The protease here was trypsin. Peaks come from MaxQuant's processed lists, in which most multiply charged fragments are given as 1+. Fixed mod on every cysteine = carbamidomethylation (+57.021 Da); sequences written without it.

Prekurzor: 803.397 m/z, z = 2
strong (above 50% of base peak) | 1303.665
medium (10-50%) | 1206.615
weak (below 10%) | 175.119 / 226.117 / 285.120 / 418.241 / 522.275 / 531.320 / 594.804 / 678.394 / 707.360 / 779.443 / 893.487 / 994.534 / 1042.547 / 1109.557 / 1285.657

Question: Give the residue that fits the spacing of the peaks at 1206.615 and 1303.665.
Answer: The gap comes to 97.050. The residue that fits is proline (P), residue mass 97.053.

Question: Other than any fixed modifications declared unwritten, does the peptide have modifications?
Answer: No modification to report.

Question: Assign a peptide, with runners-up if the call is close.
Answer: SSQPPDTNTFIAATR 99%

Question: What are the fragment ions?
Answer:
ion	m/z
y1	175.119
internal QP	226.117
b3-H2O	285.120
y4	418.241
y5	531.320
y11-H2O++	594.804
y6	678.394
y13-H2O++	707.360
y7	779.443
y8	893.487
y9	994.534
y10	1109.557
y11	1206.615
y12-H2O	1285.657
y12	1303.665

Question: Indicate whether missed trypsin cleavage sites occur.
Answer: None.

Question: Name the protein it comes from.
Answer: Unc-112-related protein-like (LOC113498775, A0A7E5W284, Trichoplusia ni), residues 146 to 160.

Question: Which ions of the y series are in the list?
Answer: y1, y4, y5, y6, y7, y8, y9, y10, y11 and y12.

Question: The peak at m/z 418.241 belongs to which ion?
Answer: m/z 418.241, ion y4, the last 4 residues (AATR), charge 1+.